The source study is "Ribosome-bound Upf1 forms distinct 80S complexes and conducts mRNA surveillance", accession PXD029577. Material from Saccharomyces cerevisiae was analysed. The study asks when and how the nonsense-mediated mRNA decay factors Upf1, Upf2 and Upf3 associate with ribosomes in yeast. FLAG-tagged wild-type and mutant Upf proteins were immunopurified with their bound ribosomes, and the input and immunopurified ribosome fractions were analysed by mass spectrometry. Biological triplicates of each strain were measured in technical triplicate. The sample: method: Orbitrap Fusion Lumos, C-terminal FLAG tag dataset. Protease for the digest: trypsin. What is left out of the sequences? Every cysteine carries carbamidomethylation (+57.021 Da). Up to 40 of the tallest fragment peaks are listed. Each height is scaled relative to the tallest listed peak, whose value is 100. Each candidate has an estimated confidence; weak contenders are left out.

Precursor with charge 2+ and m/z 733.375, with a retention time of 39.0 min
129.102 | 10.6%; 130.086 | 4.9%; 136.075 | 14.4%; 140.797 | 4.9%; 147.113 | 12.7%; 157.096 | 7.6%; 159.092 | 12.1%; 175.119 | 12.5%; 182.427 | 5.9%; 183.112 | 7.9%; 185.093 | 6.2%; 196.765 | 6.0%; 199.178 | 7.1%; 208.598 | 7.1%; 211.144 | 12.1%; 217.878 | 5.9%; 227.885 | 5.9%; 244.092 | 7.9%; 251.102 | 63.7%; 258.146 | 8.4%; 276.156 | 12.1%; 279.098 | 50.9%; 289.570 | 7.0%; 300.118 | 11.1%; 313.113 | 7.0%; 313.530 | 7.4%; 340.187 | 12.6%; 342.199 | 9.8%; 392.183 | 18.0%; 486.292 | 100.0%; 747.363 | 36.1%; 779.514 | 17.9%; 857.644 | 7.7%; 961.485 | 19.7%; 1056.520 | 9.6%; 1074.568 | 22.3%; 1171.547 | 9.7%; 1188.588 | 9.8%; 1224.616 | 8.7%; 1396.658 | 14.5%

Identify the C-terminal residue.
Lysine, K.

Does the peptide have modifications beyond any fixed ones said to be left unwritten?
No, nothing to report.

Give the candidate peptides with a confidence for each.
{"DYILDSSSVPLEK": "99%"}

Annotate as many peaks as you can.
y1 147.113 | y2 276.156 | y4 486.292 | y9 961.485 | y10 1074.568 | b2 279.098 | b3 392.183 | y1-H2O 129.102 | y1-NH3 130.086 | y2-H2O 258.146 | a2 251.102 | int PL 211.144 | int PLE 340.187 | int ILD 342.199 | Y immonium 136.075

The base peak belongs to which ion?
Ion y4 is the peak at m/z 486.292: the last 4 residues (PLEK), charge 1+.